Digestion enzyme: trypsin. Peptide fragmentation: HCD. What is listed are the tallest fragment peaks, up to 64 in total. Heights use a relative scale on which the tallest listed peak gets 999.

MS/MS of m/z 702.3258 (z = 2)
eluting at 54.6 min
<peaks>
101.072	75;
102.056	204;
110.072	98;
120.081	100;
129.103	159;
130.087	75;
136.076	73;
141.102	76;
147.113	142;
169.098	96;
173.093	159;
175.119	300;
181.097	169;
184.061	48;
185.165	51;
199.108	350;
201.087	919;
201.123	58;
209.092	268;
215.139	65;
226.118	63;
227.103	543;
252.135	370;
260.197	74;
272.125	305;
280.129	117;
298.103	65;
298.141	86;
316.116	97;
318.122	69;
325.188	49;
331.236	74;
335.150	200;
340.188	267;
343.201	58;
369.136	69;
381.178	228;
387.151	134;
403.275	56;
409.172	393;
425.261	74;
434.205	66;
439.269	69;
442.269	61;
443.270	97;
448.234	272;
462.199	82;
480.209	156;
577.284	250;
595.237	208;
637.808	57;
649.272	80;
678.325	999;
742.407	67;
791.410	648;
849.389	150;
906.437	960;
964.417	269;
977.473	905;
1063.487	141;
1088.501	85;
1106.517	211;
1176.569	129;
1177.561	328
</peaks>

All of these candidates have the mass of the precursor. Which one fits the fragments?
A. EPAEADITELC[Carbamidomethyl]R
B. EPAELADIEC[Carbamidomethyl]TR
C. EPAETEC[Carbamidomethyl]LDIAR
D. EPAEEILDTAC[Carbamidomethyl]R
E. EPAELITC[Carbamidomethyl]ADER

EPAEADITELC[Carbamidomethyl]R, choice A. How many b and y ions does each candidate match? 12 for A, 8 for B, 7 for C, 8 for D and 7 for E.

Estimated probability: 99%
Peaks accounted for: 175.119 (y1), 335.150 (y2), 448.234 (y3), 678.325 (y5), 791.410 (y6), 906.437 (y7), 977.473 (y8), 1106.517 (y9), 1177.561 (y10), 637.808 (y11^2), 227.103 (b2), 298.141 (b3), 318.122 (y2-NH3), 1088.501 (y9-H2O), 209.092 (b2-H2O), 280.129 (b3-H2O), 409.172 (b4-H2O), 480.209 (b5-H2O), 595.237 (b6-H2O), 102.056 (a1), 199.108 (a2), 141.102 (internal PA-CO), 169.098 (internal PA), 173.093 (internal AE-CO), 201.087 (internal AE), 215.139 (internal IT), 272.125 (internal AEA), 298.103 (internal EAD-H2O), 316.116 (internal EAD), 387.151 (internal AEAD)